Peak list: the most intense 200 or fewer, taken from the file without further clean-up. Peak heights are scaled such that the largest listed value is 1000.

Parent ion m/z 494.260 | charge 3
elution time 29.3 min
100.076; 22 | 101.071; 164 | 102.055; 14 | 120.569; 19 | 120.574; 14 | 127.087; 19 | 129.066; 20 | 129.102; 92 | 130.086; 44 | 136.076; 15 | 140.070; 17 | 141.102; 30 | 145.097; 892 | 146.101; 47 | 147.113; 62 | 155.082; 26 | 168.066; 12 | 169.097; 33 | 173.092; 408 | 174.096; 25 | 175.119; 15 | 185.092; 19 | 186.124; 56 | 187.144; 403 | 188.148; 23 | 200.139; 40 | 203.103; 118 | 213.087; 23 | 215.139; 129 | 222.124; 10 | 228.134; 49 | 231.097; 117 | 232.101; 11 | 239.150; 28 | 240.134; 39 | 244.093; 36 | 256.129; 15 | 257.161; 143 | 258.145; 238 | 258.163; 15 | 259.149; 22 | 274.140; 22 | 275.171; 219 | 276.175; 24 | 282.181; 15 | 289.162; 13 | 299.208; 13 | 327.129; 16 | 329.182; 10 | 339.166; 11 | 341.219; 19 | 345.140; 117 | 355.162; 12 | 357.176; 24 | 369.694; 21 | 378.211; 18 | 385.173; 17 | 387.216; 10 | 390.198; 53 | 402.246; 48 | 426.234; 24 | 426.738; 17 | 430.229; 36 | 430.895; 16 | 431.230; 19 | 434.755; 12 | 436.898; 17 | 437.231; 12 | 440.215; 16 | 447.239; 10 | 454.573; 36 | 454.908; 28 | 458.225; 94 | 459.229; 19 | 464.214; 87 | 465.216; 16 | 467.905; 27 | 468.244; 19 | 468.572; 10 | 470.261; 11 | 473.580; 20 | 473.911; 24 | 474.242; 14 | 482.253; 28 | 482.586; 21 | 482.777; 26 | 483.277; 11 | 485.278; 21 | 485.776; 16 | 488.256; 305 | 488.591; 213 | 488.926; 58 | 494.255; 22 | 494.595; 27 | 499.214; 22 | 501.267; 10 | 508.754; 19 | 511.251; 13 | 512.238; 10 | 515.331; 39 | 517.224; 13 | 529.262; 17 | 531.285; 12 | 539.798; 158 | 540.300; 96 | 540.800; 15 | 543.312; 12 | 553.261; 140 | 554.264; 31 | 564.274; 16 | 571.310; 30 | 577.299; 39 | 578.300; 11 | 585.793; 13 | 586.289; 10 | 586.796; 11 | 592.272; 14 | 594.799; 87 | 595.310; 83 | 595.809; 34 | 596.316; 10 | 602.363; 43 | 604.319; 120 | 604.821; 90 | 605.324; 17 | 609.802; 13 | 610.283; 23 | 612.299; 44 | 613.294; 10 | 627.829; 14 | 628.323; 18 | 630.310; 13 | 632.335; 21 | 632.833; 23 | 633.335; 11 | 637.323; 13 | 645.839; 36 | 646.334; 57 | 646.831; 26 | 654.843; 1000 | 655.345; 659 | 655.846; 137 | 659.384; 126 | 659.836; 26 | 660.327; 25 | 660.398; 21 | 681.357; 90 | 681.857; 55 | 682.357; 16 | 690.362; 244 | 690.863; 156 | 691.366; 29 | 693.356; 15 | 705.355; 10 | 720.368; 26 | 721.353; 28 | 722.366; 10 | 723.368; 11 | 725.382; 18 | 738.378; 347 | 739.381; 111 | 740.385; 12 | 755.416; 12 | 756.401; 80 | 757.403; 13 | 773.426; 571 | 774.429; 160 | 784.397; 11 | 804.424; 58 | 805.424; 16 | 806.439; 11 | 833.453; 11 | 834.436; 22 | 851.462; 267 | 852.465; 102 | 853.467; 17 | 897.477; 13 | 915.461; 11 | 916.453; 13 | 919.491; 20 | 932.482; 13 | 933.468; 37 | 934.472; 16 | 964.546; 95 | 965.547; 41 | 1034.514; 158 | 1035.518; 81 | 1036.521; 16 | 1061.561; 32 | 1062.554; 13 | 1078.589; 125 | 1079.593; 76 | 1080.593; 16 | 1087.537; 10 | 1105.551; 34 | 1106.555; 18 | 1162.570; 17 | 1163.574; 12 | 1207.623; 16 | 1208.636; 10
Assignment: TATENLIK(cam)YDQK (75%); alternatively other (25%)
Peaks accounted for: 101.071 Q immonium; 102.055 E immonium; 129.102 y1-H2O; 130.086 y1-NH3; 136.076 Y immonium; 145.097 a2; 146.101 a2+i; 147.113 y1; 155.082 b2-H2O; 173.092 b2; 174.096 b2+i; 200.139 internal NL-CO; 203.103 internal TE-CO; 213.087 internal TE-H2O; 228.134 internal NL; 231.097 internal TE; 232.101 internal TE+i; 244.093 internal EN; 256.129 b3-H2O; 257.161 y2-H2O; 258.145 y2-NH3; 258.163 y2-H2O+i; 259.149 y2-NH3+i; 274.140 b3; 275.171 y2; 276.175 y2+i; 299.208 internal IK(cam); 327.129 internal TEN-H2O; 339.166 internal ENL-H2O; 341.219 internal NLI; 345.140 internal TEN; 357.176 internal ENL; 369.694 y5^2; 385.173 b4-H2O; 390.198 y3; 426.234 y6^2; 426.738 y6^2+i; 436.898 y10^3; 437.231 y10^3+i; 458.225 internal TENL; 459.229 internal TENL+i; 464.214 internal K(cam)YD; 465.216 internal K(cam)YD+i; 470.261 internal ENLI; 482.777 y7^2; 483.277 y7^2+i; 488.256 prec-H2O^3; 488.591 prec-H2O^3+i; 488.926 prec-H2O^3+2i; 499.214 b5-H2O; 517.224 b5; 531.285 y8-NH3^2; 539.798 y8^2; 540.300 y8^2+i; 540.800 y8^2+2i; 553.261 y4; 554.264 y4+i; 577.299 internal IK(cam)YD; 578.300 internal IK(cam)YD+i; 592.272 internal K(cam)YDQ; 594.799 b10-H2O^2; 595.310 y9-H2O^2; 595.809 y9-H2O^2+i; 596.316 y9-H2O^2+2i; 604.319 y9^2; 604.821 y9^2+i; 605.324 y9^2+2i; 612.299 b6-H2O; 630.310 b6; 645.839 y10-H2O^2; 646.334 y10-NH3^2; 646.831 y10-NH3^2+i; 654.843 y10^2; 655.345 y10^2+i; 655.846 y10^2+2i; 681.357 y11-H2O^2; 681.857 y11-H2O^2+i; 682.357 y11-H2O^2+2i; 690.362 y11^2; 690.863 y11^2+i; 691.366 y11^2+2i; 720.368 y5-H2O; 721.353 y5-NH3; 725.382 b7-H2O; 738.378 y5; 739.381 y5+i; 740.385 y5+2i; 833.453 y6-H2O; 834.436 y6-NH3; 851.462 y6; 852.465 y6+i; 853.467 y6+2i; 964.546 y7; 965.547 y7+i; 1061.561 y8-NH3; 1078.589 y8; 1079.593 y8+i; 1080.593 y8+2i; 1207.623 y9; 1208.636 y9+i

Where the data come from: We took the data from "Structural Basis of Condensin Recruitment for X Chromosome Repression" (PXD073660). Sample source (organism): Caenorhabditis elegans. Conditions of this sample: treatment: BS3 cross-linking; dose: 0.5 mM BS3; extract: in-gel trypsin digest of cross-linked bands. Proteins were subjected to digestion with trypsin. Spectra from Orbitrap Ascend.